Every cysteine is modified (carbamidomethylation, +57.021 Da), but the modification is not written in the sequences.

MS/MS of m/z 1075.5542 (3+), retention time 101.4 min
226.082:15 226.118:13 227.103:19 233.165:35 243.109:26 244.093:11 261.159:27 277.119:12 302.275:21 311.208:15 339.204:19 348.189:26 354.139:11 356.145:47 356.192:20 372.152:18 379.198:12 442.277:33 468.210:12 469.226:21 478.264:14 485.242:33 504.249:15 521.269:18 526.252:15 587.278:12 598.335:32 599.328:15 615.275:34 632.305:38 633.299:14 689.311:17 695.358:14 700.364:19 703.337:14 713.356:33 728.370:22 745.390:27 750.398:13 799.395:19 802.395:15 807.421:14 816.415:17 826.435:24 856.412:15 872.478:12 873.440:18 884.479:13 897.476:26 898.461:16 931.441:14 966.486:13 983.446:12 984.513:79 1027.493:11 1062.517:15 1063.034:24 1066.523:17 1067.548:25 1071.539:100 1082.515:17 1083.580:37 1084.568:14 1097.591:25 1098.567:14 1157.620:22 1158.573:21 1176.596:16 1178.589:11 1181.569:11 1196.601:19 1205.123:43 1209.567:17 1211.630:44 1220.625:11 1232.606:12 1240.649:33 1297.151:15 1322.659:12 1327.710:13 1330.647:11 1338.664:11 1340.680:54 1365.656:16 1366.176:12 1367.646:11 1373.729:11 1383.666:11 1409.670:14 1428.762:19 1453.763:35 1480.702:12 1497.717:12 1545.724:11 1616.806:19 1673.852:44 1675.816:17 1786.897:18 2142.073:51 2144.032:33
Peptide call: LFENQLAGPIPEELGYLENLSALDLHSNK
Reliability: 0.99
Mods: none
Monoisotopic mass: 3223.6401 Da
Precursor error: +0.2 ppm
Explained intensity: 64%
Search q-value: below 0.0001
From protein: Leucine Rich Repeat Protein (Esi_0106_0039, D7FH88)
Residues: 100-128
Residues the ladder does not order: L1-F2, E3-N4, P9-I10, P11-L14, S27-K29
Peak identities: 226.082 internal-EN-H2O | 226.118 internal-AGP | 227.103 internal-PE | 233.165 a2 | 243.109 internal-NQ | 244.093 internal-EN | 261.159 b2 | 277.119 internal-FE | 339.204 internal-LAGP | 348.189 y3 | 354.139 internal-ENQ-H2O | 356.145 internal-PEE | 356.192 internal-NQL | 372.152 internal-ENQ | 469.226 internal-IPEE | 485.242 y4 | 504.249 b4 | 526.252 internal-PEELG | 598.335 y5 | 615.275 b5-NH3 | 632.305 b5 | 689.311 internal-PEELGY | 695.358 y6-H2O | 713.356 y6 | 728.370 b6-NH3 | 745.390 b6 | 799.395 b7-NH3 | 816.415 b7 | 826.435 y7 | 856.412 b8-NH3 | 873.440 b8 | 897.476 y8 | 966.486 y9-H2O | 984.513 y9 | 1062.517 y19-H2O(2+) | 1063.034 y19-NH3(2+) | 1071.539 y19(2+) | 1083.580 b10 | 1097.591 y10 | 1176.596 y21(2+) | 1196.601 y22-NH3(2+) | 1205.123 y22(2+) | 1211.630 y11 | 1240.649 y23(2+) | 1322.659 y12-H2O | 1340.680 y12 | 1453.763 y13 | 1616.806 y14 | 1673.852 y15 | 2142.073 y19

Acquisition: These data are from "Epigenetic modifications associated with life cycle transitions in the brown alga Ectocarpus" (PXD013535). Sample source (organism): Ectocarpus siliculosus. Recorded for this sample: strain: Ec32; material: histones from isolated nuclei; extract: acid-extracted histones, SDS-PAGE gel band, protease digest. Cleavage enzyme: trypsin. Acquired on Q Exactive HF-X with HCD.